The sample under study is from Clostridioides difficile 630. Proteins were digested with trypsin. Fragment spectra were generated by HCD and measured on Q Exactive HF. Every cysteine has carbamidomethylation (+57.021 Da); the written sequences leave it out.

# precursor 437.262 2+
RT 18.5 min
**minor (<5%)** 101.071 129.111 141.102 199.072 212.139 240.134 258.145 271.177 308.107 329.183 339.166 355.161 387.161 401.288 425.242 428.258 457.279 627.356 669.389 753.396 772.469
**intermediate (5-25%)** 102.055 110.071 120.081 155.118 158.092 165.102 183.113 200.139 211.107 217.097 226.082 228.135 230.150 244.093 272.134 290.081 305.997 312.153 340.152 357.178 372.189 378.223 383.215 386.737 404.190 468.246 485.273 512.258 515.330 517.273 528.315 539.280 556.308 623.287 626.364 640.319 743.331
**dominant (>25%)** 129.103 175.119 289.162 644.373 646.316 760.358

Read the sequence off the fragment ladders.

The precursor's neutral mass is 872.509 Da, given m/z 437.262 and charge 2+.

y ions in order from the C-terminus, measured from water plus a proton (19.018):
y1 175.119: +156.101 = R
y3 401.288: +226.169 = tentatively L/I + L/I
y4 515.330: +114.042 = N
y5 644.373: +129.043 = E
y6 772.469: +128.096 = K
Delta mass, final y ion to intact peptide (MH+): 101.05 = T

Partial sequence: TKEN<226.169>R.

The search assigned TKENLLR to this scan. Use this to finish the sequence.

226.169 = LL (calculated 226.168)
The peptide's calculated mass is 872.508 Da.

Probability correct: 99%
Interpreted peaks: 102.06 E immonium | 158.09 y1-NH3 | 175.12 y1 | 212.14 b2-H2O | 230.15 b2 | 271.18 y2-NH3 | 372.19 int(KEN) | 378.22 y6-NH3++ | 386.74 y6++ | 401.29 y3 | 428.26 precursor-H2O++ | 485.27 int(KENL) | 515.33 y4 | 626.36 y5-H2O | 644.37 y5 | 772.47 y6
Another precursor seems to contribute: INEIDNR/2 at m/z 437.22, with 228.14 b2 | 289.16 y2 | 357.18 b3 | 404.19 y3 | 517.27 y4 | 646.32 y5 | 760.36 y6